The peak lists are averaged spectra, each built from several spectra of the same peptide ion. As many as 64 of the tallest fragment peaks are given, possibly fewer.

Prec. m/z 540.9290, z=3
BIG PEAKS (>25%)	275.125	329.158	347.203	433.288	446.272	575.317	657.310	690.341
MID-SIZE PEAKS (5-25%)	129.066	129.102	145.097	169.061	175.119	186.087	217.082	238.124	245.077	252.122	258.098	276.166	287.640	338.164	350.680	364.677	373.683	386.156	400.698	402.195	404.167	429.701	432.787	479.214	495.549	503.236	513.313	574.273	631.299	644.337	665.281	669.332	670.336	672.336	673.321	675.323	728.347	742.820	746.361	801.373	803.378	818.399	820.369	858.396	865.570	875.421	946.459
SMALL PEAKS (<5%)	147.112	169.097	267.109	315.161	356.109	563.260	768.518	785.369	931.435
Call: HHEVATAGQN[Deamidated]EVATR - 0.99
Bond coverage: 13 of 14
Protein match: Glutamine synthetase (glnA, P0A9C5)
Location: 211-225
Order not fixed by the main ion series: none
Ion assignments: 129.066: int. AG, 175.119: y1, 186.087: int. GQ, 217.082: int. N[Deamidated]E-CO, 245.077: int. N[Deamidated]E, 252.122: b4 2+, 267.109: int. HE, 275.125: b2, 276.166: y2, 287.640: b5 2+, 329.158: b6-H2O 2+, 338.164: b6 2+, 347.203: y3, 364.677: b7-H2O 2+, 373.683: b7 2+, 386.156: b3-H2O, 400.698: y7-H2O 2+, 402.195: b8 2+, 404.167: b3, 429.701: y8-NH3 2+, 446.272: y4, 503.236: b4, 574.273: b5, 575.317: y5, 657.310: b6-H2O, 672.336: y6-H2O, 675.323: b6, 690.341: y6, 728.347: b7-H2O, 746.361: b7, 785.369: b8-H2O, 801.373: y7-NH3, 803.378: b8, 818.399: y7, 858.396: y8-NH3, 875.421: y8, 931.435: b9, 946.459: y9

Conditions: Organism(s): Escherichia coli. Acquired with HCD fragmentation.